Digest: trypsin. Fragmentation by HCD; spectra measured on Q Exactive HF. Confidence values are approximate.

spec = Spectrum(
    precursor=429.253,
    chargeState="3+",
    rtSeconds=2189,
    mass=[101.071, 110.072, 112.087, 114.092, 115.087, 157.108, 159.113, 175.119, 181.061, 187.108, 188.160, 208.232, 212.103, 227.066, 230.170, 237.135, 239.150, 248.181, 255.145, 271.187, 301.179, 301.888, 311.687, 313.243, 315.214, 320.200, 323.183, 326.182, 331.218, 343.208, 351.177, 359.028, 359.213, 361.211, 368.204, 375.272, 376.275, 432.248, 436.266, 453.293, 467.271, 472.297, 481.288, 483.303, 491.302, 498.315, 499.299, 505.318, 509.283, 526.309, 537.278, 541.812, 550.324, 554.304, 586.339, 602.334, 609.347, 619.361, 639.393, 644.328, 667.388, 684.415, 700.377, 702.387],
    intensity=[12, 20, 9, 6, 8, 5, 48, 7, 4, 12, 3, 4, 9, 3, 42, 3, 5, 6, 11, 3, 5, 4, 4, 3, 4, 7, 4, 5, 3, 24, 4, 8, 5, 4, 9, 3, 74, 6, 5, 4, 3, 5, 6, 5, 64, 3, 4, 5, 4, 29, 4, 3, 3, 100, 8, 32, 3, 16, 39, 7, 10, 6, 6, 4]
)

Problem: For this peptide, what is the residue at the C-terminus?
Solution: Lysine (K).

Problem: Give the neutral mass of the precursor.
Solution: It comes to 1284.737 Da, via (m/z − 1.00728) × 3.

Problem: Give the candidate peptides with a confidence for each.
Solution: SVRPNLQDK[+229.1629]
Confidence: very high

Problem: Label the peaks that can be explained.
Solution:
376.275,y1
491.302,y2
619.361,y3
550.324,y7^2
187.108,b2
343.208,b3
554.304,b5
667.388,b6
602.334,y3-NH3
301.179,y3-H2O^2
541.812,y7-NH3^2
326.182,b3-NH3
537.278,b5-NH3
159.113,a2
315.214,a3
526.309,a5
639.393,a6
212.103,internal PN
368.204,internal RPN
467.271,internal VRPN
481.288,internal RPNL
101.071,Q immonium
112.087,R-NH3 immonium
230.170,whole tag

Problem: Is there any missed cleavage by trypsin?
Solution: No missed cleavages.

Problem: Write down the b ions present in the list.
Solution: b2, b3, b5 and b6.